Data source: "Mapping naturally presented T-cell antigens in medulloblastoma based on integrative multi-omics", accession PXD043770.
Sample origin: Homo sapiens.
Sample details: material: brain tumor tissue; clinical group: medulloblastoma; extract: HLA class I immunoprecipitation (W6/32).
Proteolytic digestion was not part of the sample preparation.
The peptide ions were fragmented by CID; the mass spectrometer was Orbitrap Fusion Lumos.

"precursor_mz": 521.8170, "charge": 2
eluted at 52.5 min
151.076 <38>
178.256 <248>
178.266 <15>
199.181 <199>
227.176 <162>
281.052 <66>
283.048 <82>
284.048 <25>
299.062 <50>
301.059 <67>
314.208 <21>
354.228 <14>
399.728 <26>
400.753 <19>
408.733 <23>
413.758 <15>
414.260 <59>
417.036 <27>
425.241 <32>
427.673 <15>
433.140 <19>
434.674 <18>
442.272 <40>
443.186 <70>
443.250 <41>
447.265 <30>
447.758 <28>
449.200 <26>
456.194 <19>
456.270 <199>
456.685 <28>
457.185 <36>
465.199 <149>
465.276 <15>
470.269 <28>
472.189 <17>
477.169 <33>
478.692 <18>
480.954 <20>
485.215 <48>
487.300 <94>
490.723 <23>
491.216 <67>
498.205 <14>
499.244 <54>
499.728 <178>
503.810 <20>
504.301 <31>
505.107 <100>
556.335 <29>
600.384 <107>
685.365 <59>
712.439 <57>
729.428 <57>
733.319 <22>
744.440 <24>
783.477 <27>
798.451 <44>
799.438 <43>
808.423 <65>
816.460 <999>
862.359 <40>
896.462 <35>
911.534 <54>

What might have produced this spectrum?
IISEIRAQL
Match probability: 99%

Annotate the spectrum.
199.181 is a2; 227.176 is b2; 314.208 is b3; 399.728 is y7-H2O^2+; 408.733 is y7^2+; 425.241 is b4-H2O; 443.250 is b4; 447.265 is b8-H2O^2+; 447.758 is b8-NH3^2+; 456.270 is b8^2+; 465.276 is y8^2+; 470.269 is y4-NH3; 487.300 is y4; 556.335 is b5; 600.384 is y5; 712.439 is b6; 729.428 is y6; 783.477 is b7; 798.451 is y7-H2O; 799.438 is y7-NH3; 816.460 is y7; 911.534 is b8

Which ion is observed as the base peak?
m/z: 816.460 | Ion: y7 | Description: the last 7 residues (SEIRAQL), charge 1+

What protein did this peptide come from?
2'-5'-oligoadenylate synthase 3 (OAS3, Q9Y6K5), residues 839 to 847.

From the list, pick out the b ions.
b2, b3, b4, b5, b6, b7 and b8.